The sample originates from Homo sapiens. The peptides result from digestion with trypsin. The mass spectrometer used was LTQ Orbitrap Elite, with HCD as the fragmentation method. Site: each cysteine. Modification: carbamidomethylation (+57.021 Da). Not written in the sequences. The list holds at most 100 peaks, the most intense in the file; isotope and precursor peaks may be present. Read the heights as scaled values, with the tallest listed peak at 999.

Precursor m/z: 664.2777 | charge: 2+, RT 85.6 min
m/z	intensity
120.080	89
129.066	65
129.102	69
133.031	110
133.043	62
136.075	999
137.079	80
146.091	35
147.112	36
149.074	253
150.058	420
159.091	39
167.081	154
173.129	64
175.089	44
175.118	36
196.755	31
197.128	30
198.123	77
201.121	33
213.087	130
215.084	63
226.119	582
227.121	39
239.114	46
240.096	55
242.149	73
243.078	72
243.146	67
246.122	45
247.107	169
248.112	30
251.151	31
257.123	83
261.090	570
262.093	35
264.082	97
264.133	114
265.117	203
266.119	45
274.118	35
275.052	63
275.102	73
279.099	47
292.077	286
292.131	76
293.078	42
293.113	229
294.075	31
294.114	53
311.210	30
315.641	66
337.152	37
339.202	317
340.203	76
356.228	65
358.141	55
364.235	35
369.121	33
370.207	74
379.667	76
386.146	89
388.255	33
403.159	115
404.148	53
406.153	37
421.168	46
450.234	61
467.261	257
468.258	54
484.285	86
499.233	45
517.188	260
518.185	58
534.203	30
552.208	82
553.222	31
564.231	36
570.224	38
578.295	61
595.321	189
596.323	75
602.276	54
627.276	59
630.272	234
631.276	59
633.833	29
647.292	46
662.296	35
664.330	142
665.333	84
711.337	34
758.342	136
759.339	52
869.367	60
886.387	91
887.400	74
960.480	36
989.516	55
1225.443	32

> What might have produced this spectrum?
1. MCPQLQQYEM, very high, 99%

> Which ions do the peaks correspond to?
150.058 = y(1), 279.099 = y(2), 570.224 = y(4), 292.077 = b(2), 517.188 = b(4), 630.272 = b(5), 886.387 = b(7), 261.090 = y(2)-H2O, 552.208 = y(4)-H2O, 869.367 = b(7)-NH3, 264.082 = a(2), 602.276 = a(5), 339.202 = internal-PQL, 370.207 = internal-QLQ, 386.146 = internal-CPQ, 403.159 = internal-QYE-H2O, 421.168 = internal-QYE, 467.261 = internal-PQLQ, 499.233 = internal-CPQL, 595.321 = internal-PQLQQ, 133.043 = imm C(cam), 136.075 = imm Y, 137.079 = imm Y M+1, 262.093 = y(2)-H2O M+1, 293.078 = b(2) M+1, 340.203 = internal-PQL M+1, 596.323 = internal-PQLQQ M+1, 631.276 = b(5) M+1

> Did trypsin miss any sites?
No missed cleavages.